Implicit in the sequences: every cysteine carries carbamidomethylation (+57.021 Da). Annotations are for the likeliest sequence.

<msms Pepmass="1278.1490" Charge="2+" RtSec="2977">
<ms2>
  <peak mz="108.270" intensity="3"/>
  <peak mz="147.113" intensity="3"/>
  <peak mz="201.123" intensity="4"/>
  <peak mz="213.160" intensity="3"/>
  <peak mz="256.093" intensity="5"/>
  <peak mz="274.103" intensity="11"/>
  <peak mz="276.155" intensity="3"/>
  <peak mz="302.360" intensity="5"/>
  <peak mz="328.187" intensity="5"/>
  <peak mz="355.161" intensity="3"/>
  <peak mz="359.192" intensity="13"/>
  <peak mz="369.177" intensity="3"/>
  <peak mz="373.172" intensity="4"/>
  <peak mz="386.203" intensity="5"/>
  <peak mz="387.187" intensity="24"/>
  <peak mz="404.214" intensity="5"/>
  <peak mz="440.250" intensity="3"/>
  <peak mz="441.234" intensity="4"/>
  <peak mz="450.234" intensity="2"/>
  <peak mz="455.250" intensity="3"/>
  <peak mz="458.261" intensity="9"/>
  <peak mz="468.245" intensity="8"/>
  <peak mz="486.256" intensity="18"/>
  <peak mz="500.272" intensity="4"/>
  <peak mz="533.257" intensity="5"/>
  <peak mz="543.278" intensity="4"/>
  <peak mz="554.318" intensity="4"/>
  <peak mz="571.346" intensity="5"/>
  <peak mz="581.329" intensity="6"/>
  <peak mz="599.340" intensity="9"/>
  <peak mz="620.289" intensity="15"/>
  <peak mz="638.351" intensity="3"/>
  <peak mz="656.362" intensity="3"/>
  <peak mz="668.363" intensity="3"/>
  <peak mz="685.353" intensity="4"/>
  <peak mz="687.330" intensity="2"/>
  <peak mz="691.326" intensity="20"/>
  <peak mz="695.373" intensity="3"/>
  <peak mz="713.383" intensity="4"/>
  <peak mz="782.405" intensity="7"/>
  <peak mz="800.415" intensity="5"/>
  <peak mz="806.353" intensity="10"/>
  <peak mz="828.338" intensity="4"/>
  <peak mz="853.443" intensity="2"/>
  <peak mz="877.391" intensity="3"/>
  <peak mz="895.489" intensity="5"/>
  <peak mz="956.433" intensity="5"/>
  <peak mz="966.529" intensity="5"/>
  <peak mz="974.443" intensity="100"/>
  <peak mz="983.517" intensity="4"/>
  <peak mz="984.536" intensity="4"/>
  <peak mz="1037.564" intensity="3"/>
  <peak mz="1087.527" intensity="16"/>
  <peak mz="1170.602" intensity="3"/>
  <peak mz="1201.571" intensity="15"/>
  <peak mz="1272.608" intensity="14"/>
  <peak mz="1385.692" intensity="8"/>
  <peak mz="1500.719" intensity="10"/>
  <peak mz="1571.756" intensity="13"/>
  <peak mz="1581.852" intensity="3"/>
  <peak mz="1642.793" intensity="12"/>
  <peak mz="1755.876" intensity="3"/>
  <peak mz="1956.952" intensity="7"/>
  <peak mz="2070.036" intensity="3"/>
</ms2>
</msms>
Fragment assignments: {"147.113": "y1", "201.123": "internal SL", "213.160": "internal IV", "256.093": "b3-H2O", "274.103": "b3", "276.155": "y2", "328.187": "internal DIV", "355.161": "internal PADA", "359.192": "a4", "369.177": "b4-H2O", "386.203": "y3-H2O", "387.187": "b4", "404.214": "y3", "458.261": "a5", "468.245": "b5-H2O", "486.256": "b5", "533.257": "y4", "571.346": "a6", "581.329": "b6-H2O", "599.340": "b6", "620.289": "y5", "638.351": "b7-H2O", "656.362": "b7", "691.326": "y6", "695.373": "b8-H2O", "713.383": "b8", "782.405": "b9-H2O", "800.415": "b9", "806.353": "y7", "877.391": "y8", "895.489": "b10-H2O", "956.433": "y9-H2O", "966.529": "b11-H2O", "974.443": "y9", "984.536": "b11", "1037.564": "b12-H2O", "1087.527": "y10", "1170.602": "b13", "1201.571": "y11", "1272.608": "y12", "1385.692": "y13", "1500.719": "y14", "1571.756": "y15", "1581.852": "b17", "1642.793": "y16", "1755.876": "y17", "1956.952": "y20", "2070.036": "y21"}
Peptide call: GTDIVLGGSLAADLANLPADASEQEK
ID confidence: high
Elemental formula: C108H179N29O42
Theoretical neutral mass: 2554.2762 Da
Explained intensity: 89%
Bond coverage: 23 of 25
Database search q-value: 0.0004
Protein: Protein translocase subunit SecA (secA, Q5ZVH7)
Protein positions: 505-530
Residues whose order the peaks leave open: G1-D3

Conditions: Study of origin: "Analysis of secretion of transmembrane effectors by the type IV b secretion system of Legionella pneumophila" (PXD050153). The sample analysed here came from Legionella pneumophila. The digestion used trypsin. Fragmentation was carried out by HCD, with Q Exactive as the instrument.